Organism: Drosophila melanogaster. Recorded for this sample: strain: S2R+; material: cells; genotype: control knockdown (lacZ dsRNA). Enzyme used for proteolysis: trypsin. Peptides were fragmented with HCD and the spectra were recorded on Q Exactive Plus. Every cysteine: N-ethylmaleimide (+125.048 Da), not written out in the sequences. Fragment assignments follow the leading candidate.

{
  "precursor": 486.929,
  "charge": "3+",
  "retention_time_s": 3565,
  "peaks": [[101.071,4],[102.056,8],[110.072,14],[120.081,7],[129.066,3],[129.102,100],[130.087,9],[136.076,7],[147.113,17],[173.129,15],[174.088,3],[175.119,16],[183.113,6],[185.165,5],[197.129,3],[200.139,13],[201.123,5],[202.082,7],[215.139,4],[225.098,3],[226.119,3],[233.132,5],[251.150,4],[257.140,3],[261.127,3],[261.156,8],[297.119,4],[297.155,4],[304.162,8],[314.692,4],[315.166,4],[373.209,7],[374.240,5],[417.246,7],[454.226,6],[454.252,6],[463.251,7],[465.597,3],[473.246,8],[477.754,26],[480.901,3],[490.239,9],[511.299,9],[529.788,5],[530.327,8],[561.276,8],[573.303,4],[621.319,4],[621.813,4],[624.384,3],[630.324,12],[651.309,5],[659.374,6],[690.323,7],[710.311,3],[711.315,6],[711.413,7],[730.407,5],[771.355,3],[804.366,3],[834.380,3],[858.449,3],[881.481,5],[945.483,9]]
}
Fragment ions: 110.072 is imm. H, 129.102 is y1-H2O, 130.087 is y1-NH3, 147.113 is y1, 183.113 is b2-NH3, 200.139 is b2, 261.156 is y2, 297.155 is b3-NH3, 315.166 is internal NSI, 374.240 is y3, 463.251 is y12+++, 465.597 is precursor-CH4SO+++, 473.246 is y8++, 511.299 is y4, 529.788 is y9++, 573.303 is y10++, 621.319 is y11-H2O++, 621.813 is y11-NH3++, 624.384 is y5, 630.324 is y11++, 711.413 is y6, 858.449 is y7, 881.481 is y8-CH4SO, 945.483 is y8
Call: AKNSISM[Oxidation]SIHLNK
Estimated probability: 0.99
Could also be: none close
Modified residues: oxidation on M7; Formula: C61H107N19O20S; Intensity explained: 51%; Backbone bonds with an ion: 12 of 12; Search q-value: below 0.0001; Source protein: Microtubule dependent motor protein (Klp61F, Q0PQ31); Observed mass: 1457.765 Da